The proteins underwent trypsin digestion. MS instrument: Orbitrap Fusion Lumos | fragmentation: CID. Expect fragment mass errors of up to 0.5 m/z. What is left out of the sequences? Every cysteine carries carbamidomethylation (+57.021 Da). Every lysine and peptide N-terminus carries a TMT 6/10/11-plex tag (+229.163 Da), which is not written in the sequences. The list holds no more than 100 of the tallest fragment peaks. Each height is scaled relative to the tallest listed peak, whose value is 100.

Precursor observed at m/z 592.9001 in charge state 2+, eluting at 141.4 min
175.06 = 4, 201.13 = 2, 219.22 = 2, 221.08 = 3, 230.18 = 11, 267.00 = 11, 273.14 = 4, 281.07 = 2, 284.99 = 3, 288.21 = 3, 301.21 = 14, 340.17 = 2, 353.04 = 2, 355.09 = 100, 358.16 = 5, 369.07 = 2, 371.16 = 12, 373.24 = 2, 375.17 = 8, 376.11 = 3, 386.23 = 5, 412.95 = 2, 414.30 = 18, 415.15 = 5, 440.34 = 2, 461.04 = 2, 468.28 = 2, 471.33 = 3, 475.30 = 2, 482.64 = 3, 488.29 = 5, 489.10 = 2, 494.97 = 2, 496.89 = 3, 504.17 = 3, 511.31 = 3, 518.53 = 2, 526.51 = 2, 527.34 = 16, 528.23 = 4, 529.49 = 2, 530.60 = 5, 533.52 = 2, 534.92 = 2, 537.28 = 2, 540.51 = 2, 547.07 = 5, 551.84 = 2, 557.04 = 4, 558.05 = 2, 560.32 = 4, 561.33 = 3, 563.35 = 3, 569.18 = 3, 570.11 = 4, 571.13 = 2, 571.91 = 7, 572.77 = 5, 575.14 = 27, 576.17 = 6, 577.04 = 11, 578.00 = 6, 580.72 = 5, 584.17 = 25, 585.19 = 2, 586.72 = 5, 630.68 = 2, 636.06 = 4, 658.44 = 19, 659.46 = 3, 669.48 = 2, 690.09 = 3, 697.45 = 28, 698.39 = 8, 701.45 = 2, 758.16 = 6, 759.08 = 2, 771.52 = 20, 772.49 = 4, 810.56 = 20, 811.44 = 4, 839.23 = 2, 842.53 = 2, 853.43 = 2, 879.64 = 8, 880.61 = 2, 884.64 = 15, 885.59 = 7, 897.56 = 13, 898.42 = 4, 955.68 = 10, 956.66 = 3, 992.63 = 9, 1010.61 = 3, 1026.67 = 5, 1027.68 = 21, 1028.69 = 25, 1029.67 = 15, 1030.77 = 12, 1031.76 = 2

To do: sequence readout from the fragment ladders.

Precursor m/z 592.9001 at 2+ works out to 1183.786 Da neutral mass.

y ladder (C-terminus first), start = water + proton (19.018):
y1 175.06: +156.04 = R
y2 288.21: +113.15 = L/I
y3 375.17: +86.96 = S
y4 488.29: +113.12 = L/I
y6 658.44: +170.15 = a gap, perhaps A + V, or G + L/I
y7 771.52: +113.08 = L/I
y8 884.64: +113.12 = L/I
Gap from the last y ion to MH+: 300.15 = A with the terminal +229.16

The b-ion series, read from the N-terminus, with a start of 1.007 (one proton):
b1 301.21: +300.20 = A with the terminal +229.16
b2 414.30: +113.09 = L/I
b3 527.34: +113.04 = L/I
b5 697.45: +170.11 = a gap, perhaps A + V, or G + L/I
b6 810.56: +113.11 = L/I
b7 897.56: +87.00 = S
b8 1010.61: +113.05 = L/I
From the final b ion to the whole peptide (MH+ minus water): 156.17 = R

Putting the steps together: ALL[170.11]LSLR. This is not a full sequence. Leu and Ile weigh the same, so both are written L.

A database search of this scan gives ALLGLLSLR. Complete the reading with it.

GL weighs 170.106, for the gap of 170.11.
The whole peptide comes to 1183.786 Da, against 1183.786 measured.

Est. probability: 99%
Fragment assignments: 175.06 is y1, 273.14 is a1, 288.21 is y2, 301.21 is b1, 358.16 is y3-NH3, 375.17 is y3, 414.30 is b2, 415.15 is b2 iso1, 471.33 is y4-NH3, 488.29 is y4, 527.34 is b3, 528.23 is b3 iso1, 584.17 is p-H2O^2, 658.44 is y6, 659.46 is y6 iso1, 669.48 is a5, 697.45 is b5, 698.39 is b5 iso1, 771.52 is y7, 772.49 is y7 iso1, 810.56 is b6, 811.44 is b6 iso1, 879.64 is b7-H2O, 880.61 is b7-H2O iso1, 884.64 is y8, 885.59 is y8 iso1, 897.56 is b7, 898.42 is b7 iso1, 992.63 is b8-H2O, 1010.61 is b8